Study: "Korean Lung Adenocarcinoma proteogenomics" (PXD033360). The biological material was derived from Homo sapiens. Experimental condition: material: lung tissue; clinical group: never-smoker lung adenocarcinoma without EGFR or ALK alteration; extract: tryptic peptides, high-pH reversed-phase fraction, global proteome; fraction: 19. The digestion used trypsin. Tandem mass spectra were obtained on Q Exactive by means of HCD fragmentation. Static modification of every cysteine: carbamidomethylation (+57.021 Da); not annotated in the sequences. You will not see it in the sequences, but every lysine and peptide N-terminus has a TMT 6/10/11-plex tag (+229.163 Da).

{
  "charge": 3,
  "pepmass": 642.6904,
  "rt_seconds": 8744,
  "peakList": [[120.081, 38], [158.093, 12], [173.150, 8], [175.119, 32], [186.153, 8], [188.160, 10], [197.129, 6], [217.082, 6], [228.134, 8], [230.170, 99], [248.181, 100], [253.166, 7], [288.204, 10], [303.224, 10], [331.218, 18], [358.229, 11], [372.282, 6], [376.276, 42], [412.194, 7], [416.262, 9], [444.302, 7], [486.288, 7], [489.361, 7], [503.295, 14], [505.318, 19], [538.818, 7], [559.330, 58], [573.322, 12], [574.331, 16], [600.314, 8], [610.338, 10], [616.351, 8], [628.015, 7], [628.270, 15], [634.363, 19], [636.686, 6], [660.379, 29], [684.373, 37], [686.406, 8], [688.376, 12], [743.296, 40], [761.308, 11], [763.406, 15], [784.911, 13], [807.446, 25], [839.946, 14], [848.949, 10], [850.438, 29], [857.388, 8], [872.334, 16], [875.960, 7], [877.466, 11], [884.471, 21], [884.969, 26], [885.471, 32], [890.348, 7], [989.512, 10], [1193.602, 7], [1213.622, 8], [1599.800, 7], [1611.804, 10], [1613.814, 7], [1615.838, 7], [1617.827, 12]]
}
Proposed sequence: TLDTFLRSEEEK - confident, 99%
Chemical formula: C79[13C]8H142N18[15N]2O28
Mass error: -0.9 ppm
Backbone bonds with an ion: 10 of 11
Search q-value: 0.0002
Protein: Transmembrane protein 209 (TMEM209, Q96SK2)
Residues the ladder does not order: L6-R7
Assigned peaks: 120.081 is imm(F), 230.170 is cleaved tag, 253.166 is y2^2, 303.224 is a1, 331.218 is b1, 376.276 is y1, 444.302 is b2, 505.318 is y2, 538.818 is b7^2, 559.330 is b3, 616.351 is y3-18, 634.363 is y3, 636.686 is prec-18^3, 660.379 is b4, 684.373 is y9^2, 763.406 is y4, 807.446 is b5, 850.438 is y5, 989.512 is y6-17